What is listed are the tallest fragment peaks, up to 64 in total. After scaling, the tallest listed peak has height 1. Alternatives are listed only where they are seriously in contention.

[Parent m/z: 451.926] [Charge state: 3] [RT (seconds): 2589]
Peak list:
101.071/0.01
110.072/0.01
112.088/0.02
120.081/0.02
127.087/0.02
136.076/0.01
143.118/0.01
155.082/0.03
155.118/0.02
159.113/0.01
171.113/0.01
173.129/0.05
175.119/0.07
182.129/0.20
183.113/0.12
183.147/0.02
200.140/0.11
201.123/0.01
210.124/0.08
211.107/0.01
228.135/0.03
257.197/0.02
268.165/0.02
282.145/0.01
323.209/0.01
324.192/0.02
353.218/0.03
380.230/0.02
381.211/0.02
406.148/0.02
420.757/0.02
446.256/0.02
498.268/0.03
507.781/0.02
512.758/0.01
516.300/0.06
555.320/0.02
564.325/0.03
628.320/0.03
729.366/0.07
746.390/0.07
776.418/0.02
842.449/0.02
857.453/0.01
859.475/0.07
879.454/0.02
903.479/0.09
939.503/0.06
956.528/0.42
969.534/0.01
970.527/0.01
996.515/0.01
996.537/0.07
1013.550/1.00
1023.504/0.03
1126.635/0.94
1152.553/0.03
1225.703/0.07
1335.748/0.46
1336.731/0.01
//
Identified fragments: 175.119 y1, 516.300 y4, 746.390 y6, 859.475 y7, 956.528 y8, 1013.550 y9, 1126.635 y10, 1225.703 y11, 228.135 b2, 628.320 y5-17, 729.366 y6-17, 842.449 y7-17, 939.503 y8-17, 996.515 y9-17, 498.268 y9-18^2+, 210.124 b2-18, 211.107 b2-17, 323.209 b3-18, 324.192 b3-17, 380.230 b4-18, 381.211 b4-17, 101.071 a1, 200.140 a2, 127.087 int. GP-28, 143.118 int. IG-28, 155.082 int. GP, 171.113 int. IG, 268.165 int. IGP, 112.088 imm. R-17
Match: QVIGPLTEGQRR [99%]
Monoisotopic mass: 1352.7524 Da
Explained intensity: 70%
Bond coverage: 8 of 11
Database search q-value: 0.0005
Order taken from the database: T7-E8, G9-R11

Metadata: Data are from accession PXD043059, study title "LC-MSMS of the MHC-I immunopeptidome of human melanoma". organism=Homo sapiens. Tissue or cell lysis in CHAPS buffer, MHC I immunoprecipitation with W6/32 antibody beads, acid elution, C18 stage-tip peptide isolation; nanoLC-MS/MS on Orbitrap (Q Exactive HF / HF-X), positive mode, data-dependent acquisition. Enzyme field: none; sample not digested.